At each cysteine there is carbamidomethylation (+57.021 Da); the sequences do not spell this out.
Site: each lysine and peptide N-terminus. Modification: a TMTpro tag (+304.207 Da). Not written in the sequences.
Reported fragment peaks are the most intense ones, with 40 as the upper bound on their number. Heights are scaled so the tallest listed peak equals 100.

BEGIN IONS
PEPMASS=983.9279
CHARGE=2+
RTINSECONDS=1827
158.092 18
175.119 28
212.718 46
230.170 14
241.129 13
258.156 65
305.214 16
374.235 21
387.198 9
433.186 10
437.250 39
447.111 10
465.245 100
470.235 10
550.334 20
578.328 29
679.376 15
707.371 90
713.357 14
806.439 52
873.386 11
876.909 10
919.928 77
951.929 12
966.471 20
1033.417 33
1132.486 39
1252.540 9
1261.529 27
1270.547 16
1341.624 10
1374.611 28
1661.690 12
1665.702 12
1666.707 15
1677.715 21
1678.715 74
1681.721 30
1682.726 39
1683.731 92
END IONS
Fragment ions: 158.092 -> y1-NH3 | 175.119 -> y1 | 258.156 -> y2-CH4SO | 305.214 -> intact tag | 387.198 -> y3-CH4SO | 433.186 -> y3-H2O | 437.250 -> a1 | 465.245 -> b1 | 550.334 -> a2 | 578.328 -> b2 | 679.376 -> a3 | 707.371 -> b3 | 806.439 -> b4 | 951.929 -> parent-CH4SO++ | 966.471 -> b5 | 1252.540 -> b8-H2O | 1270.547 -> b8
Sequence: CIEVCCGSVM(+15.99)EM(+15.99)R (99%)
PTMs: oxidation on M10 and oxidation on M12 | Chemical formula: C70[13C]7H132N20[15N]2O27S5 | Theoretical neutral mass: 1965.8411 Da | Bond coverage: 7 of 12 | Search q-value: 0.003 | Measured neutral mass: 1965.841 Da

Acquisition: Derived from Rattus norvegicus. The sample: material: whole brain. Enzyme: trypsin. The mass spectrometer used was Orbitrap Fusion, with HCD as the fragmentation method.